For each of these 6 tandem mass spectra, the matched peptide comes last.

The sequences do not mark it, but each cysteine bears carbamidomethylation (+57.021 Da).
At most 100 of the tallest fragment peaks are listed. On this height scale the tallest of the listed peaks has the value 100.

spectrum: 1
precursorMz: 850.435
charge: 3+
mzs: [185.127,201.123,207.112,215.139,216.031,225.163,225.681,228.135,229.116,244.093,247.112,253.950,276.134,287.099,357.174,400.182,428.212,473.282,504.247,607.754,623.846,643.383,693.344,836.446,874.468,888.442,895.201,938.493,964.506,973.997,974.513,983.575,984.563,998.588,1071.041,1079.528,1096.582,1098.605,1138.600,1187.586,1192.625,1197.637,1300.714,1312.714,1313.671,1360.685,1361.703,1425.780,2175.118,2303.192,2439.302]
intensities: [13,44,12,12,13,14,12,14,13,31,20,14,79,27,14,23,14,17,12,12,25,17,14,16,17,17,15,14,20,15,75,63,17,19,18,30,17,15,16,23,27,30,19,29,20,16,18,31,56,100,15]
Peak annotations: 247.11 y2 +MP, 201.12 b2 +IS, 964.51 b9, 1079.53 b10 +D, 1192.63 b11 +L, 874.47 b16^2, 938.49 b17^2 +Q, 974.00 b18^2 +A, 2175.12 b20 +LD, 2303.19 b21 +Q, 357.17 QDI internal, 428.21 QDIA internal
Proposed sequence: ISVGLEHVEDLKQDIAQALDQMP - good, 90%

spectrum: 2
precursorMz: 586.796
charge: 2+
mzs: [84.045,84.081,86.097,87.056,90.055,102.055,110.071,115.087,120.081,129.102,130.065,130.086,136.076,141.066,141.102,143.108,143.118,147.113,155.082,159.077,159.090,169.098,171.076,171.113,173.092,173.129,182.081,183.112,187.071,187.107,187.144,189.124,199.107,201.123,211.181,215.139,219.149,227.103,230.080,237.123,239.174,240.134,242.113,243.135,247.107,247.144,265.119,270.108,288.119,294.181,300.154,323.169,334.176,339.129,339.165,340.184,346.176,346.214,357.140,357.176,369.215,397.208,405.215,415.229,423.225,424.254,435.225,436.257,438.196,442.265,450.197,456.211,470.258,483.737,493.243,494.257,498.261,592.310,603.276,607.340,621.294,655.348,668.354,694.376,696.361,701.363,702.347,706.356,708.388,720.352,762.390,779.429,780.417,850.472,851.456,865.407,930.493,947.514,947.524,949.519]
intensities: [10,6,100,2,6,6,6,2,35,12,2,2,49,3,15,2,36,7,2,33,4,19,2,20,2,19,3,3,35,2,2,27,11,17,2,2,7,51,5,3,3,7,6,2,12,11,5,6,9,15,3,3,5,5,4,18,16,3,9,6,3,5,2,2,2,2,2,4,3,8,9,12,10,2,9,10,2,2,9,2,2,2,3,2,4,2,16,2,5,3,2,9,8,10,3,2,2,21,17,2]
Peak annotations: 90.06 y1 +A, 189.12 y2 +V, 187.07 b2 +DA, 288.12 b3 +T, 621.29 b6 +SVF, 720.35 b7 +V, 171.11 y2-18, 435.23 y4-18, 780.42 y7-18, 270.11 b3-18, 357.14 b4-18, 456.21 b5-18, 603.28 b6-18, 702.35 b7-18, 865.41 b8-18, 159.08 a2, 334.18 SVF internal, 346.21 VFV internal, 120.08 immonium F, 136.08 immonium Y
Proposed sequence: DATSVFVYTVA - firm, 99%

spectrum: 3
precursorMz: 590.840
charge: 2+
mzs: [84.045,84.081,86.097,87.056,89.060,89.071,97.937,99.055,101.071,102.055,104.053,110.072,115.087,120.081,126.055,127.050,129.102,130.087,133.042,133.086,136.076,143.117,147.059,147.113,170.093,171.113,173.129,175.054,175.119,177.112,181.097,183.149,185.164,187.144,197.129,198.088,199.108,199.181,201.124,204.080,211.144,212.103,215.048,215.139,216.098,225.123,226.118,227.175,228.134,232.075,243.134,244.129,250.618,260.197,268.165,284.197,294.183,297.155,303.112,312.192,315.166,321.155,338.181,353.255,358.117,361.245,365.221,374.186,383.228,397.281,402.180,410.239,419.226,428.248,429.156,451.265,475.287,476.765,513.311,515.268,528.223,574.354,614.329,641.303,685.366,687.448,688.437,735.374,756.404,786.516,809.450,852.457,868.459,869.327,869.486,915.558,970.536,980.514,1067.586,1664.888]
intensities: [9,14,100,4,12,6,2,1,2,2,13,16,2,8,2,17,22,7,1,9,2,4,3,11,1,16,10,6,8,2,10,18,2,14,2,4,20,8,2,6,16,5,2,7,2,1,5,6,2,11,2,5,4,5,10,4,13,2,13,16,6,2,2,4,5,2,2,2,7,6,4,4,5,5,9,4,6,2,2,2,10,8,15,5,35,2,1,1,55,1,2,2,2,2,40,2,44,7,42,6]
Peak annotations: 175.12 y1 +R, 338.18 y2 +Y, 451.27 y3 +I, 614.33 y4 +Y, 685.37 y5 +A, 756.40 y6 +A, 869.49 y7 +L, 970.54 y8 +T, 1067.59 y9 +P, 211.14 b2 +LP, 312.19 b3 +T, 321.16 y2-17, 852.46 y7-17, 476.77 y8-18^2, 294.18 b3-18, 183.15 a2, 284.20 a3, 171.11 PT-28 internal, 181.10 PT-18 internal, 187.14 TL-28 internal, 197.13 TL-18 internal, 199.11 PT internal, 215.14 TL internal, 383.23 PTLA internal, 419.23 LAAY internal, 86.10 immonium L/I, 136.08 immonium Y
Proposed sequence: LPTLAAYIYR - firm, 99%

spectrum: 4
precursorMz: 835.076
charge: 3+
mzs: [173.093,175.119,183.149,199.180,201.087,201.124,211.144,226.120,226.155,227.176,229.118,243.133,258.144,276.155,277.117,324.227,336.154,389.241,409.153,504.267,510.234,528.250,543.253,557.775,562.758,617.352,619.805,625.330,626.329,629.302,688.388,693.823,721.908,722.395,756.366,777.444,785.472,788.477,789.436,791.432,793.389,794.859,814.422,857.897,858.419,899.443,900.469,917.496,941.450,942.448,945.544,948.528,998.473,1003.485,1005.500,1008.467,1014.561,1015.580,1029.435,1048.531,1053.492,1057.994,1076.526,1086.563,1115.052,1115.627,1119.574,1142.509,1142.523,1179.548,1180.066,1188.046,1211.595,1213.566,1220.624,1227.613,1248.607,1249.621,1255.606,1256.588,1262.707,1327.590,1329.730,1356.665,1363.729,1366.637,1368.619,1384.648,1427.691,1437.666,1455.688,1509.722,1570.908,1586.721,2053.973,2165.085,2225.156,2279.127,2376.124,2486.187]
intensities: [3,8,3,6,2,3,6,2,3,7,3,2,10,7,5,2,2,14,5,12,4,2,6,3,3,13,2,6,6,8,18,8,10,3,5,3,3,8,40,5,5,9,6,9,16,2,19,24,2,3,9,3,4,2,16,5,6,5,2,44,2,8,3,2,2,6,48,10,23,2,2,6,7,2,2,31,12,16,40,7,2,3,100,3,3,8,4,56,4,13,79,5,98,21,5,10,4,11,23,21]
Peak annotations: 276.16 y2 +EK, 389.24 y3 +L, 504.27 y4 +D, 617.35 y5 +L, 688.39 y6 +A, 789.44 y7 +T, 917.50 y8 +Q, 1048.53 y9 +M, 1119.57 y10 +A, 1248.61 y11 +E, 226.16 b2 +KP, 626.33 b5 +ERD, 941.45 b7 +EW, 998.47 b8 +G, 543.25 b9^2 +S, 1142.52 b10 +G, 1255.61 b11 +L, 1384.65 b12 +E, 1455.69 b13 +A, 1586.72 b14 +M, 857.90 b15^2 +Q, 1057.99 b19^2, 258.14 y2-18, 900.47 y8-17, 1179.55 y21-17^2, 562.76 b10-18^2, 1366.64 b12-18, 1437.67 b13-18, 1227.61 a11, 1427.69 a13, 173.09 TA internal, 201.09 EA internal, 201.12 LD-28 internal, 229.12 LD internal, 243.13 LE internal, 1249.62 y11 iso1
Proposed sequence: KPERDEWGSGLEAMQTALDLEK - firm, 99%

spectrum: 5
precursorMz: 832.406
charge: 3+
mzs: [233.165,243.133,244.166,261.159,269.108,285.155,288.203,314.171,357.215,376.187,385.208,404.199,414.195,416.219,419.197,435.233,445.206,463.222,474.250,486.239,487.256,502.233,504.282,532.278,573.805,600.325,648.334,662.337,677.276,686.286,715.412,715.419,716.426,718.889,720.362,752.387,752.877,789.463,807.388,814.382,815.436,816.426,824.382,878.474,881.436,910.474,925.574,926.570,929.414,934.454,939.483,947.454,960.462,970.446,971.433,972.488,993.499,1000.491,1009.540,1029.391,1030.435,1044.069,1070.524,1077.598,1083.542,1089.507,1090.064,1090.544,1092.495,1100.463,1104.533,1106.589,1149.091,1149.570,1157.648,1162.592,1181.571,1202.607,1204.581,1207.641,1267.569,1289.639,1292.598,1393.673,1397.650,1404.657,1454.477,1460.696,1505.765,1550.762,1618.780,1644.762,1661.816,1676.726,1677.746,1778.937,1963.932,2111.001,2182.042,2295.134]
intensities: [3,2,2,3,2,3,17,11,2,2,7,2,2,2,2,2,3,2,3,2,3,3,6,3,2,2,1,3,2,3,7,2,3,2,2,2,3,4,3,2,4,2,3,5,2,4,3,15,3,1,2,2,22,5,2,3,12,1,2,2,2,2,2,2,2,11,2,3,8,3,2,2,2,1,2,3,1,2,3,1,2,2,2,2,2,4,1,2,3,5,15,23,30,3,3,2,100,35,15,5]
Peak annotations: 288.20 y2 +IR, 504.28 y4 +TD, 720.36 y6 +TD, 807.39 y7 +S, 404.20 y7^2, 970.45 y8 +Y, 1083.54 y9 +I, 1550.76 y13, 1963.93 y16 +PCR, 2111.00 y17 +F, 2182.04 y18 +A, 2295.13 y19 +L, 314.17 b3 +AEL, 385.21 b4 +A, 532.28 b5 +F, 487.26 y4-17, 357.22 a4, 243.13 EL internal, 414.20 PCR internal
Proposed sequence: AELAFPCRPPCLIYSTDTDIR - firm, 99%

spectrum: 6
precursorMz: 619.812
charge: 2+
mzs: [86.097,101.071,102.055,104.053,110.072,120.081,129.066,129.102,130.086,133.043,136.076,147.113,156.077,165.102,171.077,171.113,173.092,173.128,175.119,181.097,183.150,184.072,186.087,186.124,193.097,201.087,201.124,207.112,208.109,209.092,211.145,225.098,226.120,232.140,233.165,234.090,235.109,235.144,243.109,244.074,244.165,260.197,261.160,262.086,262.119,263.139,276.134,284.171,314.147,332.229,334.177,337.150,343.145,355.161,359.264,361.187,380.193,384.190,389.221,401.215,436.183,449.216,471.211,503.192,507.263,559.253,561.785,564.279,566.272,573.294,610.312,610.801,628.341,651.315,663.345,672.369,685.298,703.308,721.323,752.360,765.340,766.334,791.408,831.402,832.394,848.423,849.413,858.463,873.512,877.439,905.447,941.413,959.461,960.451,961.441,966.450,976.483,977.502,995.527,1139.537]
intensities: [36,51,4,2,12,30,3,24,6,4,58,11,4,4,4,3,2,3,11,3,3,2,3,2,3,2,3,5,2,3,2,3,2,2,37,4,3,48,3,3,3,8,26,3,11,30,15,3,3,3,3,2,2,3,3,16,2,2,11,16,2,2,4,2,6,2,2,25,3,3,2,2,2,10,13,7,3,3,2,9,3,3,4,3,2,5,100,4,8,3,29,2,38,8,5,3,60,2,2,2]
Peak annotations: 175.12 y1 +R, 401.22 y3 +PE, 564.28 y4 +Y, 663.35 y5 +V, 791.41 y6 +Q, 848.42 y7 +G, 905.45 y8 +G, 976.48 y9 +A, 1139.54 y10 +Y, 263.14 b2 +VY, 334.18 b3 +A, 384.19 y3-17, 831.40 y7-17, 959.46 y9-17, 559.25 b6-17, 235.14 a2, 610.80 precursor-18^2, 186.09 AGG internal, 243.11 GGQ internal, 314.15 AGGQ internal, 101.07 immonium Q, 102.06 immonium E, 136.08 immonium Y
Proposed sequence: VYAGGQVYPER - firm, 99%

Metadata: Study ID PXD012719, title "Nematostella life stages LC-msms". Sampled organism(s): Nematostella vectensis. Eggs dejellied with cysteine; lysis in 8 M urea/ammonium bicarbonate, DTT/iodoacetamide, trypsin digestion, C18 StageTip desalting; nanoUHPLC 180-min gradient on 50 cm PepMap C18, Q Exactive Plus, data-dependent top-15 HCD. Proteolytic enzyme: trypsin. Fragments with a clear isotope pattern were recalculated as singly charged ions.